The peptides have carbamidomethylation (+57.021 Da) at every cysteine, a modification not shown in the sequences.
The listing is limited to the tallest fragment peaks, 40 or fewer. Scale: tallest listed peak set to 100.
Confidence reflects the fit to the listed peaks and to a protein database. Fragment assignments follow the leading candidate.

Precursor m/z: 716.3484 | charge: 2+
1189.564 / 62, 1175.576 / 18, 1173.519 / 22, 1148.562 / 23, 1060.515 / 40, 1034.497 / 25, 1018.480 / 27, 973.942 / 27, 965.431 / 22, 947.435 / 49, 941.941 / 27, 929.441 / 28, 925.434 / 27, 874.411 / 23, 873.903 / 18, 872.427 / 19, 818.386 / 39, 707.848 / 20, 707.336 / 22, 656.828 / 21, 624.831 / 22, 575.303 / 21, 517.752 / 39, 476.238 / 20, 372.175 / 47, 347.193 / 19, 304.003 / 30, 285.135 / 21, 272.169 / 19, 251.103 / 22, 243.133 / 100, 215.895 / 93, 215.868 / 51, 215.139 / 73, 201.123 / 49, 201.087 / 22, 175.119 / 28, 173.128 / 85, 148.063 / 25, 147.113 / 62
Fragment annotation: 147.11 y1; 201.09 internal-EA; 201.12 y2-NH3; 215.14 a2; 243.13 b2; 347.19 y3; 372.18 b3; 476.24 y4; 575.30 y5; 707.34 precursor-H2O²⁺; 818.39 y7; 947.44 y8; 1060.52 y9; 1189.56 y10
Interpretation: IEELENEVEEAK
Match confidence: secure, 99%
PTMs: none; Elemental formula: C60H98N14O26; Theoretical neutral mass: 1430.6777 Da; Precursor mass error: +3.2 ppm; Backbone bonds with an ion: 8 of 11; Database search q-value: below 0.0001; Protein match: Centromere protein H (CENPH, Q3T0L1); Protein positions: 79-90; Taxon: Bos taurus; Observed mass: 1430.682 Da

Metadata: Organism(s): Bos taurus. The protease used was trypsin. Peptides were fragmented with HCD and the spectra were recorded on Q Exactive.